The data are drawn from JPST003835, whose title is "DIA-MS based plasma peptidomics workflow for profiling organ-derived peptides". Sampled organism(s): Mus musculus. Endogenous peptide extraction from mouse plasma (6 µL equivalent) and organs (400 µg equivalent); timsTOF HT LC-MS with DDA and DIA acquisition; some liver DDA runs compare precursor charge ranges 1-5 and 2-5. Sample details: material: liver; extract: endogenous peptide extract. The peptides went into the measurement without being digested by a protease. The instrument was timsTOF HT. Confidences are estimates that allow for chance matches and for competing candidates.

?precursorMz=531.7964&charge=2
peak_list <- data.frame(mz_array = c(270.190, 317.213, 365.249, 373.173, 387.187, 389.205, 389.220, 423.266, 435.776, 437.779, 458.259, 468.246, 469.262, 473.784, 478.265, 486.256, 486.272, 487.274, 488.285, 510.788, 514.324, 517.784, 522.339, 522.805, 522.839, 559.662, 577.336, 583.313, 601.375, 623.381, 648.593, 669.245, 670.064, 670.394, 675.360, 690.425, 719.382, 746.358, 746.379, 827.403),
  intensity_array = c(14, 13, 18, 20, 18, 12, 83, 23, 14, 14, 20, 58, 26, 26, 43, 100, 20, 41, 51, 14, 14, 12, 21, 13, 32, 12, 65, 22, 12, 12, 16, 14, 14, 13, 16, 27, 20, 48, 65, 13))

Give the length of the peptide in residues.
9 residues long.

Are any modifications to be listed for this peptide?
Yes, report acetylation on the N-terminus.

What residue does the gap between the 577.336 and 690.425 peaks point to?
The gap is 113.089, which matches leucine or isoleucine (L/I), residue mass 113.084.

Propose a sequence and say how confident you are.
(+42.01)-SDKLPYKVA
Est. probability: 0.98

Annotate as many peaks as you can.
317.213 (y3), 373.173 (b3), 389.220 (int. PYK), 468.246 (b4-H2O), 478.265 (b8-H2O 2+), 486.256 (b4), 487.274 (b8 2+), 488.285 (int. PYKV), 577.336 (y5), 583.313 (b5), 690.425 (y6), 746.379 (b6)